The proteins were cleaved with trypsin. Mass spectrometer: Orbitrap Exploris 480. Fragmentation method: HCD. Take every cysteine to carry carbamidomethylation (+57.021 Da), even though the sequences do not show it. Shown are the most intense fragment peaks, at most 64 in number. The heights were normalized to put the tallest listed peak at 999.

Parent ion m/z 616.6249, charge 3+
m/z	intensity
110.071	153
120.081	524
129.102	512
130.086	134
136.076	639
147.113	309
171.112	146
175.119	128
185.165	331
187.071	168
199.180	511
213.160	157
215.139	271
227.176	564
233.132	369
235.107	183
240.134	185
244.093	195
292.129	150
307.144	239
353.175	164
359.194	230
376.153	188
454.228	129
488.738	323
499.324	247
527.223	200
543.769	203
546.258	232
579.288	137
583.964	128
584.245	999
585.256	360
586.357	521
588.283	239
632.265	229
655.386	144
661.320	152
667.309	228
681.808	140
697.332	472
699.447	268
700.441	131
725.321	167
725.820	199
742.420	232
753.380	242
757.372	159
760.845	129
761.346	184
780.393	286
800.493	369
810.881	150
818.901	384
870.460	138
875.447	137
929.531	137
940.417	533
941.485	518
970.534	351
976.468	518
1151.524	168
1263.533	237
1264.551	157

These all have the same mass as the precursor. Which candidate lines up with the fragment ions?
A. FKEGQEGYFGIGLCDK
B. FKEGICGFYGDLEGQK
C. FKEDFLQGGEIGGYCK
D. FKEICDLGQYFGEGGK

It's C: FKEDFLQGGEIGGYCK.

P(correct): 99%
Fragment annotation:
m/z 120.081: imm(F)
m/z 129.102: y1-H2O
m/z 130.086: y1-NH3
m/z 136.076: imm(Y)
m/z 147.113: y1
m/z 244.093: internal GGE
m/z 307.144: y2
m/z 527.223: y4
m/z 584.245: y5
m/z 661.320: b12++
m/z 667.309: b5
m/z 697.332: y6
m/z 780.393: b6
m/z 940.417: y9
m/z 1151.524: b10